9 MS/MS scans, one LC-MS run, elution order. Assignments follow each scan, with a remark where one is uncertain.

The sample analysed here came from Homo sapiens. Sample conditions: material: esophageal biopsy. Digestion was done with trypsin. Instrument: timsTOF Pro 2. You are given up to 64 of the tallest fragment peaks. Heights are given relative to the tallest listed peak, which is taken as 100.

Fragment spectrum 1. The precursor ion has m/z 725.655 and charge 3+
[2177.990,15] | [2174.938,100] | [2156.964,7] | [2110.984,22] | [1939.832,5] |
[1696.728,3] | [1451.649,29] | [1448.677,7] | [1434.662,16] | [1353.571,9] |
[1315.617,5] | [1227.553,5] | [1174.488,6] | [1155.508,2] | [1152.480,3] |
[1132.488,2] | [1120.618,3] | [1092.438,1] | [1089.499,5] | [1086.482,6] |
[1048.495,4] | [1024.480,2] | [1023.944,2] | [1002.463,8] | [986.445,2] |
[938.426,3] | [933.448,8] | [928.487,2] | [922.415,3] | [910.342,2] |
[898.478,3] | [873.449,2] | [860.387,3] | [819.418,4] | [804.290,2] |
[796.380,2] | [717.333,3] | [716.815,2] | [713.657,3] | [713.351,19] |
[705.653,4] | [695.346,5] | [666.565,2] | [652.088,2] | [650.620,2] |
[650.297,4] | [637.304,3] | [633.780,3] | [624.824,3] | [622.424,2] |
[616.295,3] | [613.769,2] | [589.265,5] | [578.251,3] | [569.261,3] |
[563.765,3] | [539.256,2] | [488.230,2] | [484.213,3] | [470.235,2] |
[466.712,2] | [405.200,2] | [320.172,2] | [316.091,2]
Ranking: {"YRPGYSSSSTSAAM(+15.99)PHSSSAK": 0.90}
What each peak is: 320.172 is b2; 484.213 is b9-H2O++; 578.251 is b11-H2O++; 613.769 is b12-H2O++; 616.295 is y6; 637.304 is b5; 695.346 is y7-H2O; 713.351 is y7; 717.333 is y15-H2O++; 860.387 is y8; 1002.463 is y10; 1086.482 is b10; 1089.499 is y11; 1155.508 is b11-H2O; 1315.617 is b13; 1451.649 is y15; 1696.728 is b16; 1939.832 is b19-H2O

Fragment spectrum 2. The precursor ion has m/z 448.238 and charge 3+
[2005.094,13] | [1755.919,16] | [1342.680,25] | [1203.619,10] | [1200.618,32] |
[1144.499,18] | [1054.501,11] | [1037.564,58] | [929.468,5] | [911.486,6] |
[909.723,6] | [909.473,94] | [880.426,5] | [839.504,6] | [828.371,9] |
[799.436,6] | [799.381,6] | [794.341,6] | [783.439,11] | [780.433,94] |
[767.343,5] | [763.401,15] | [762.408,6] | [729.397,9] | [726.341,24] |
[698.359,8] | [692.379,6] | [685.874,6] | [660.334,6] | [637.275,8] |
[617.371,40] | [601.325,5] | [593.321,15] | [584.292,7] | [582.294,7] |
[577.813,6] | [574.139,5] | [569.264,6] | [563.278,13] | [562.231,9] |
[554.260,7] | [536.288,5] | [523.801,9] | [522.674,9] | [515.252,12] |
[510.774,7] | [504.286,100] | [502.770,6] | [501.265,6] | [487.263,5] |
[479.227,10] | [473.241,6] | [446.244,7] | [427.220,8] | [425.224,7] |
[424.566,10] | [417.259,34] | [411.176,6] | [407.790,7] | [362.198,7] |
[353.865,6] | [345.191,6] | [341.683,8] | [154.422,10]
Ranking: {"AAYKEYISNKR": 0.99}
What each peak is: 417.259 is y3; 487.263 is y4-NH3; 504.286 is y4; 510.774 is y8-NH3++; 563.278 is b5; 617.371 is y5; 726.341 is b6; 763.401 is y6-NH3; 780.433 is y6; 909.473 is y7; 1037.564 is y8; 1200.618 is y9

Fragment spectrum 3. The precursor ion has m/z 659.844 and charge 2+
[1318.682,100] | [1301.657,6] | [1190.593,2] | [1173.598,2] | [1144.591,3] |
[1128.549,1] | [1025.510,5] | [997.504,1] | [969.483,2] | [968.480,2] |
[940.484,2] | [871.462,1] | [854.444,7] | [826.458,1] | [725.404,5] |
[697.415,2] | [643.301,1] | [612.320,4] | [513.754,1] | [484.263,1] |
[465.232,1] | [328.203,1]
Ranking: {"RAQQQLENGFK": 0.99}
What each peak is: 484.263 is b4; 612.320 is b5; 725.404 is b6; 854.444 is b7; 968.480 is b8; 969.483 is b8 isotope; 1025.510 is b9; 1318.682 is prec

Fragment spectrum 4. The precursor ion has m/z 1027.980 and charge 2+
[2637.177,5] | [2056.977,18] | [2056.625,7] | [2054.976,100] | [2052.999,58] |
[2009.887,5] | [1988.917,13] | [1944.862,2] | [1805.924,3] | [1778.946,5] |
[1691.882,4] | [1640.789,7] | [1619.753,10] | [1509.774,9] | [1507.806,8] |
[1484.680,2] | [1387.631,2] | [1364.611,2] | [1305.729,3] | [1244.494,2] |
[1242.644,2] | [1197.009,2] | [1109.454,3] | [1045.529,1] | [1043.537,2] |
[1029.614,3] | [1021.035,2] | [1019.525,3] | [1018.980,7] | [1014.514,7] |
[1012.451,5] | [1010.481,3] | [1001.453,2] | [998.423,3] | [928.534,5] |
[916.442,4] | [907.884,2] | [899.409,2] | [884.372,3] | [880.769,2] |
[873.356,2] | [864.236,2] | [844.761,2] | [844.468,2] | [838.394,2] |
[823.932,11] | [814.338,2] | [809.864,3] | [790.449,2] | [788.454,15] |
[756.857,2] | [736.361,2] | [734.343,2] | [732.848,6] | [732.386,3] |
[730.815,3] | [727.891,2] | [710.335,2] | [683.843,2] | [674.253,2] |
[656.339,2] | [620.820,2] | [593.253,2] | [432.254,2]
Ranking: {"EM(+15.99)SPSPPAAQDPGGTALVSAR": 0.90}
What each peak is: 432.254 is y4; 884.372 is b9; 928.534 is y10; 1012.451 is b10; 1018.980 is prec-H2O++; 1043.537 is y11; 1109.454 is b11-H2O; 1242.644 is y13; 1507.806 is y16; 1691.882 is y18; 2054.976 is prec

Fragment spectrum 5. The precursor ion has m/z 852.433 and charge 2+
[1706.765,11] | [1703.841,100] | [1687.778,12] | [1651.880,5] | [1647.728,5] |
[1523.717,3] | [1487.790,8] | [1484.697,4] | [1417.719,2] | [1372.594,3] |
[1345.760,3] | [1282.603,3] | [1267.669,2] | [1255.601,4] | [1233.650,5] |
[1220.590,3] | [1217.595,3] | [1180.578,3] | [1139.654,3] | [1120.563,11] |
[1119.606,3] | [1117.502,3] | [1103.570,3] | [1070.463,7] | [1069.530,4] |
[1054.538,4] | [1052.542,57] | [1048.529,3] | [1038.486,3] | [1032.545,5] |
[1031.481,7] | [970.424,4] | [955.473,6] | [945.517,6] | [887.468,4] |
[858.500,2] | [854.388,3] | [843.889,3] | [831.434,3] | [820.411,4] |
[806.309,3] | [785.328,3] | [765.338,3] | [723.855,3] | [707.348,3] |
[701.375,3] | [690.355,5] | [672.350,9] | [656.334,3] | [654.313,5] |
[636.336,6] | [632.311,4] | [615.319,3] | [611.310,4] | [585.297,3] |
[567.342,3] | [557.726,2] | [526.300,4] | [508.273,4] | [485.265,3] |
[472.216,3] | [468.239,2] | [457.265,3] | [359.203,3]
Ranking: {"SGAAQGLAEVM(+15.99)AGLGVEK": 0.90}
What each peak is: 472.216 is b6; 585.297 is b7; 636.336 is y13-H2O++; 656.334 is b8; 820.411 is y8; 1031.481 is b11; 1048.529 is y10; 1255.601 is b14-NH3; 1417.719 is y14

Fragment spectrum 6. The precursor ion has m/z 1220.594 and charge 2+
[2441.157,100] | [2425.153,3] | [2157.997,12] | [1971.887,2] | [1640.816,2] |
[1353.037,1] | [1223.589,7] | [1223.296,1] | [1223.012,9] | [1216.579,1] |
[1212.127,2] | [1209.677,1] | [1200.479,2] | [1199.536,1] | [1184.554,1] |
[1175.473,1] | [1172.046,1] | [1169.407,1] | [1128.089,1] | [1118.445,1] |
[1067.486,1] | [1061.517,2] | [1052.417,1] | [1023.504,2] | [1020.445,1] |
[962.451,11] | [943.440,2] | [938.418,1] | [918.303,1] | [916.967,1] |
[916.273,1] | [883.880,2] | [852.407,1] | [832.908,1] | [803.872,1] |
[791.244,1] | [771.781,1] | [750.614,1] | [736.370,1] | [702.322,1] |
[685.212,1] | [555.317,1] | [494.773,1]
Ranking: {"GLIPSSPQNEPTASVPPESDVYR": 0.60, "something unlisted": 0.40}
What each peak is: 943.440 is y17++; 962.451 is y8; 1023.504 is b10; 1061.517 is y9

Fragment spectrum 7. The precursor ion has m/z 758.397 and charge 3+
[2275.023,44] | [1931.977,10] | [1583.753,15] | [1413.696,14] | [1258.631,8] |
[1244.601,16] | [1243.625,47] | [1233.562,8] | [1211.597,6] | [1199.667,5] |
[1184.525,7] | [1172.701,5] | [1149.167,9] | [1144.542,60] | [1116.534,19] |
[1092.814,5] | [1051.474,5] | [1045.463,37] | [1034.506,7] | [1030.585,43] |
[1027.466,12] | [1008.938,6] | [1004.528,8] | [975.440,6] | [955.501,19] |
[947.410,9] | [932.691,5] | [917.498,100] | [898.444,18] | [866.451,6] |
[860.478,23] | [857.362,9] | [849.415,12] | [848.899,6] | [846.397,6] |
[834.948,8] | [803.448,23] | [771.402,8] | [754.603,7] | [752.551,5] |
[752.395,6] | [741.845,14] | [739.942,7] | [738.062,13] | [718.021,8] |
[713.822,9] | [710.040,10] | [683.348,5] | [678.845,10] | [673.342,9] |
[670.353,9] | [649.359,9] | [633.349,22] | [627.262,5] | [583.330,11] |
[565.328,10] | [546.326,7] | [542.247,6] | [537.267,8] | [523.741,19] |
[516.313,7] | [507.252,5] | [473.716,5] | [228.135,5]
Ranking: {"ASIAGHM(+15.99)FDVVVIGGGISGLSAAK": 0.90}
What each peak is: 473.716 is b9++; 537.267 is b6; 546.326 is y6; 565.328 is y13++; 633.349 is y7; 678.845 is b13++; 752.395 is prec-H2O+++; 803.448 is y9; 860.478 is y10; 917.498 is y11; 1027.466 is b10-H2O; 1030.585 is y12; 1045.463 is b10; 1144.542 is b11; 1243.625 is b12; 1413.696 is b14

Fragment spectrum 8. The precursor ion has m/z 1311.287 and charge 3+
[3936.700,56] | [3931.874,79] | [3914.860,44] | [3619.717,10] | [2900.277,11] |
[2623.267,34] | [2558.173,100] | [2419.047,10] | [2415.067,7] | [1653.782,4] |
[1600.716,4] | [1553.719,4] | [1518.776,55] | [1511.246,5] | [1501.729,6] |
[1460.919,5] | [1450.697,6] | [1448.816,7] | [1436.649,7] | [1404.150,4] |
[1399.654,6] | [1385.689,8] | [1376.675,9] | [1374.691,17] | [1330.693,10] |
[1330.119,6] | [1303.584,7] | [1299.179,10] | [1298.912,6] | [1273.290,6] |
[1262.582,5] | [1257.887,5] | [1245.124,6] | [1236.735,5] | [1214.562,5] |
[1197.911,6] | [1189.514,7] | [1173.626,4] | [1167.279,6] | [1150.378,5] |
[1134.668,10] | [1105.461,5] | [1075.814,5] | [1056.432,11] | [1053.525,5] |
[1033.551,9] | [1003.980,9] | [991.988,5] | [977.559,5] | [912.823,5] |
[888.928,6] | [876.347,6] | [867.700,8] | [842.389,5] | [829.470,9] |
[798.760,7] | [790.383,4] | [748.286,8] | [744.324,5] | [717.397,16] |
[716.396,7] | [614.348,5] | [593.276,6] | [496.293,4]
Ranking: {"ESPLSLYNEELVSM(+15.99)NVQGDYEPTDATGFININSLR": 0.60, "something unlisted": 0.40}
What each peak is: 716.396 is y6; 790.383 is b7; 991.988 is y18++; 1374.691 is b12; 1376.675 is y25-H2O++; 1385.689 is y25++; 1518.776 is y14; 2558.173 is y23

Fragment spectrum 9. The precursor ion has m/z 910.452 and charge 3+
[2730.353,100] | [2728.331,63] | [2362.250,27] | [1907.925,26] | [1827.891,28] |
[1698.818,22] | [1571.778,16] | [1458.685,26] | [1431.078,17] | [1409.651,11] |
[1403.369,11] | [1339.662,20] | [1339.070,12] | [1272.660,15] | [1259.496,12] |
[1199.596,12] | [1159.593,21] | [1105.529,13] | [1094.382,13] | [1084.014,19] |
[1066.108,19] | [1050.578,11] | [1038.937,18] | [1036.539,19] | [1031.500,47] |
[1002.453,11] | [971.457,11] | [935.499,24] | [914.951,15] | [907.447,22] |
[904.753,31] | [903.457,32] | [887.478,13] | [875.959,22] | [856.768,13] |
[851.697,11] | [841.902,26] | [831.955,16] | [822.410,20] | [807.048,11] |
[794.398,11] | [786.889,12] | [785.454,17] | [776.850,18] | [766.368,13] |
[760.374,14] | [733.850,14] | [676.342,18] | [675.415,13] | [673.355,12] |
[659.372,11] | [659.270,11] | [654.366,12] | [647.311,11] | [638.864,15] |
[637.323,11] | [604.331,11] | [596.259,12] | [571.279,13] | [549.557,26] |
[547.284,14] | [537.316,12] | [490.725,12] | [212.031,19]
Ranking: {"GKDNFLFITYEELQQDLQGSVER": 0.90}
What each peak is: 547.284 is y5; 571.279 is y10-H2O++; 822.410 is b7; 903.457 is y8; 935.499 is b8; 971.457 is b16++; 1031.500 is y9; 1036.539 is b9; 1159.593 is y10; 1199.596 is b10; 1272.660 is y11; 1698.818 is b14; 1907.925 is y16